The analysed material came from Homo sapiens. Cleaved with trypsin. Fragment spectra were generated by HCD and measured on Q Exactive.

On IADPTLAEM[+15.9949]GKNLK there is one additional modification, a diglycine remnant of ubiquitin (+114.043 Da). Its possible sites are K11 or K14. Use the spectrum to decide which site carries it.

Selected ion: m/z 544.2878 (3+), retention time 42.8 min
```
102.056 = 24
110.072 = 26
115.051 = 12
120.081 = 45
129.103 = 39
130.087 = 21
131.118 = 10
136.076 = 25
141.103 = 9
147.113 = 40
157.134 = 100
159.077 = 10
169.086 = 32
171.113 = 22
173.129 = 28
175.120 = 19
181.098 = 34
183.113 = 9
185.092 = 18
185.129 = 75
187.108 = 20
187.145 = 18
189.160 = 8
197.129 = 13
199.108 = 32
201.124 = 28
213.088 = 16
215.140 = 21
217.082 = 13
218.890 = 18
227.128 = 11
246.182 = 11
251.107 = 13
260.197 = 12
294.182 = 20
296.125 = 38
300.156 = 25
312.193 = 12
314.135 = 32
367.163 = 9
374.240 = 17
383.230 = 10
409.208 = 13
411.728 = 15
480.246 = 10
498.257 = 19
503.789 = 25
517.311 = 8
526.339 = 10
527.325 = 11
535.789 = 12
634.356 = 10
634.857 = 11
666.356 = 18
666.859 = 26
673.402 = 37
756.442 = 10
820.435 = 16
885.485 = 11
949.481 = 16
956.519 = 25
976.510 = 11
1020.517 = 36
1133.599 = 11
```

When tested against y1 at 147.113 and y2 at 260.197, the placement at K11 holds and the placement at K14 does not. The site turns out to be K11: IADPTLAEM[+15.9949]GK[+114.0429]NLK.

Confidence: very strong
Peak assignments: immonium E 102.06, y1-H2O 129.10, y1-NH3 130.09, y1 147.11, a2 157.13, b2 185.13, y2 260.20, int(PTL-H2O) 294.18, int(DPT-H2O) 296.13, b3 300.16, int(PTL) 312.19, int(DPT) 314.14, y3 374.24, int(PTLA) 383.23, b5-H2O 480.25, b5 498.26, y11-CH4SO++ 634.36, y11-CH4SO++ isotope 634.86, y11++ 666.36, y11++ isotope 666.86, y5 673.40, y6-CH4SO 756.44, y6 820.44, y7-CH4SO 885.49, y7 949.48, y8-CH4SO 956.52, y8 1020.52, y9 1133.60